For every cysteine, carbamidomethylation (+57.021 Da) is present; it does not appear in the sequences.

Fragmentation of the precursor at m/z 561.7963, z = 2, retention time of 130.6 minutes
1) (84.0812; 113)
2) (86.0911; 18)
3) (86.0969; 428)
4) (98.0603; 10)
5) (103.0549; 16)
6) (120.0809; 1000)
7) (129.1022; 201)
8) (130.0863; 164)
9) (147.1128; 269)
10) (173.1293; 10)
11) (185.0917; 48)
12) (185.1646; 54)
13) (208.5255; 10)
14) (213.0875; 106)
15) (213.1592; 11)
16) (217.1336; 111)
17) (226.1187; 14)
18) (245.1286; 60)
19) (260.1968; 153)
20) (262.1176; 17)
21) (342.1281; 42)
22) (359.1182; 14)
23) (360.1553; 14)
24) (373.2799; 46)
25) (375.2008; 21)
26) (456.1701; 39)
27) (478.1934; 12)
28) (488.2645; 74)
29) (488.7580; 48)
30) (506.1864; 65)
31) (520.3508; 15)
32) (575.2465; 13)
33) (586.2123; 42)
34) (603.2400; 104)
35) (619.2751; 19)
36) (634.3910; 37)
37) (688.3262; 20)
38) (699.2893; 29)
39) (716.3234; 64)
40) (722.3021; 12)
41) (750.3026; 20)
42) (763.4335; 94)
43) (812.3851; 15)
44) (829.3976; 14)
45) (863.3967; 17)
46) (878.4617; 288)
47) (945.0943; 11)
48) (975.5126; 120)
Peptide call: FPDENFILK
Estimated confidence: very high, 99%
Chemical formula: C54H79N11O15 | Theoretical neutral mass: 1121.5757 Da | Intensity explained: 92% | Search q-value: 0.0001 | Neutral mass: 1121.578 Da | Order not shown by the fragments: none
Assignments:
y1: 147.11
y2: 260.20
y3: 373.28
y4: 520.35
y5: 634.39
y6: 763.43
y7: 878.46
y8: 975.51
y8^2: 488.26
b2: 245.13
b3: 360.16
b5: 603.24
b6: 750.30
b7: 863.40
y1-H2O: 129.10
y1-NH3: 130.09
b5-NH3: 586.21
a2: 217.13
a5: 575.25
internal PD-CO: 185.09
internal PD: 213.09
internal NF: 262.12
internal PDE: 342.13
internal DEN: 359.12
internal NFI: 375.20
internal PDEN: 456.17
internal DENF: 506.19
internal PDENFI: 716.32
immonium K-NH3: 84.08
immonium L/I: 86.10
immonium F: 120.08

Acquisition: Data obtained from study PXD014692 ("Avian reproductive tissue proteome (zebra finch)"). The biological material was derived from Taeniopygia guttata. Recorded for this sample: run type: fraction series; extract: RIPA buffer protein extract, SDS-PAGE in-gel tryptic digest. The enzyme used for digestion was trypsin. Precursors were fragmented using HCD; instrument: Q Exactive.